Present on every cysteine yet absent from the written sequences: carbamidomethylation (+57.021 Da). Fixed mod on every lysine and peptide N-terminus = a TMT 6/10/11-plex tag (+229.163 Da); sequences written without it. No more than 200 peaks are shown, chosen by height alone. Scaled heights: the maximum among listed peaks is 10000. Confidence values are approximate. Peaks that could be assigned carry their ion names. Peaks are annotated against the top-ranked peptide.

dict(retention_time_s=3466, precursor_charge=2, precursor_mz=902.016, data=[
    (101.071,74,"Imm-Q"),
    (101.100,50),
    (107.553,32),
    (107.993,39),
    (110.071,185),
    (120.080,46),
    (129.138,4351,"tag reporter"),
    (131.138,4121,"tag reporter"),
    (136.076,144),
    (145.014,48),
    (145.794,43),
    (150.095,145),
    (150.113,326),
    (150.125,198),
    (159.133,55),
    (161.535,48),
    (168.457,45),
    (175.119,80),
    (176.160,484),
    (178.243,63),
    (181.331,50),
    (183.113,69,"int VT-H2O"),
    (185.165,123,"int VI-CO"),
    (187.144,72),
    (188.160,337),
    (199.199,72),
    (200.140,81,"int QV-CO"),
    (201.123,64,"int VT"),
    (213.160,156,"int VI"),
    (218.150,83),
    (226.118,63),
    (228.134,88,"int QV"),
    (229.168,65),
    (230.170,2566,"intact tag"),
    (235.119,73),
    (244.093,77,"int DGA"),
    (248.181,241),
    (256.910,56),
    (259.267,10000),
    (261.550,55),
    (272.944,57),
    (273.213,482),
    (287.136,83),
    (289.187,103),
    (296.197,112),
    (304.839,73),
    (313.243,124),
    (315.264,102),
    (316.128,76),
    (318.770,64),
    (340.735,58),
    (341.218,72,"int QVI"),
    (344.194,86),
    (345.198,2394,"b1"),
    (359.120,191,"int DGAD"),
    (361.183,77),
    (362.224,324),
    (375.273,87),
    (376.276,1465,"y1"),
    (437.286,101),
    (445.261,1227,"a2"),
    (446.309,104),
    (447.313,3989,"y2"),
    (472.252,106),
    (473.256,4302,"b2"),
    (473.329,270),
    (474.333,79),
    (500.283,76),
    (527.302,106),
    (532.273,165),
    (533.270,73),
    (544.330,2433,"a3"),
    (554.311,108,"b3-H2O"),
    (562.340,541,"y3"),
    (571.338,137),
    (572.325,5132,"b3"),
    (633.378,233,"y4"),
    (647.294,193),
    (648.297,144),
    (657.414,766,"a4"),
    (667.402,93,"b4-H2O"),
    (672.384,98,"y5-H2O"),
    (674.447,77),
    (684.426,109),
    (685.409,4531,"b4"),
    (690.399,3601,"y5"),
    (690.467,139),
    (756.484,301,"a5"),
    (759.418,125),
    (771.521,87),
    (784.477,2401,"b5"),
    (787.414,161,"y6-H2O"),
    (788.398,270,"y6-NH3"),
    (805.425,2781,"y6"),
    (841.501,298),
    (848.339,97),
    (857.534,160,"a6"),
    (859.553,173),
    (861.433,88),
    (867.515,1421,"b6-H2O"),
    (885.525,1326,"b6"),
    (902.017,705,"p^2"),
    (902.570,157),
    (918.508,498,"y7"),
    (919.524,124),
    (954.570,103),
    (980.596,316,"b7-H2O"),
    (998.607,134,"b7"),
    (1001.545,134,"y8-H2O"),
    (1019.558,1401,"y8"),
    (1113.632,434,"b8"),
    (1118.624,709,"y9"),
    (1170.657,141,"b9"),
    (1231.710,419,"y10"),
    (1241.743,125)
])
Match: DQVIVTIDGADAK, probability 99%
Modifications: only the fixed ones; Calculated mass: 1802.0191 Da; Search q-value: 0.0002; From protein: Ribonuclease R (rnr, O32231); Species: Bacillus subtilis

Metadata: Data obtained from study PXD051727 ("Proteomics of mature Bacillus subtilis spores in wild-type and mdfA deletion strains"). Organism: Bacillus subtilis PY79. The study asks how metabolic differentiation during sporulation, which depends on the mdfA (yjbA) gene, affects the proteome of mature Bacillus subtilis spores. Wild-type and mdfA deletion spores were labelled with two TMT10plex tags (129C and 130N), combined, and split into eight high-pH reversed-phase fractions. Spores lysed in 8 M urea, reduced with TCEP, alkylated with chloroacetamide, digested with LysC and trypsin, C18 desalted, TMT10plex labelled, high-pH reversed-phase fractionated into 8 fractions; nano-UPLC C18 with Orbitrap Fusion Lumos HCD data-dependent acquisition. Sample details: strain: PY79; material: mature spores; extract: high pH reversed-phase peptide fraction; fraction: 2. Proteins were cut into peptides with trypsin.